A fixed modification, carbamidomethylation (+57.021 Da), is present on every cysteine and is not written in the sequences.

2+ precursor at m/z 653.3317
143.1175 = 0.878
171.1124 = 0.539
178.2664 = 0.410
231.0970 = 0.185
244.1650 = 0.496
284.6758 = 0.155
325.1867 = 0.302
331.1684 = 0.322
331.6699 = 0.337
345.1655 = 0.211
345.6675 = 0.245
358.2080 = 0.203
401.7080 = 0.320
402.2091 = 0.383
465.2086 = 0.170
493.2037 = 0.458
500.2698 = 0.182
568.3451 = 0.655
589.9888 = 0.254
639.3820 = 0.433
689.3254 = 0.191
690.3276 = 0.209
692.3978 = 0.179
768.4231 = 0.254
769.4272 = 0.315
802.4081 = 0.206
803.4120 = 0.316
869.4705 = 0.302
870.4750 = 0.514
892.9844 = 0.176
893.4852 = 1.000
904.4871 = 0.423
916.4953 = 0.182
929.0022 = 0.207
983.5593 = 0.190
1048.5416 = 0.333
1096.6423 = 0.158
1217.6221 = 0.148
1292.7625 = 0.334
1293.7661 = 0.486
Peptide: AWGSPYIQEVR
Conf.: low
Other contenders: none
Observed mass: 1304.649 Da
Annotated peaks:
ion	m/z
y7	904.49
y9	1048.54
Probable second peptide in the scan: VAPEEHPVLLTEAPLNPK (3+), giving b2 171.11, y2 244.17, y3 358.21, y5 568.35, y6 639.38, y7 768.42, y8 869.47

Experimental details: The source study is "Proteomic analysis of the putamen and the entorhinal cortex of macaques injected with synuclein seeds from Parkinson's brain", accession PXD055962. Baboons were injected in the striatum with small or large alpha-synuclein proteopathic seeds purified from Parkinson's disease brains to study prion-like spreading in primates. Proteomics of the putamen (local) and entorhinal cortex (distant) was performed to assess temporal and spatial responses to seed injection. Recorded for this sample: organism: Papio (baboon). Digestion protease: trypsin. Spectra were recorded on Orbitrap Fusion Lumos using HCD fragmentation.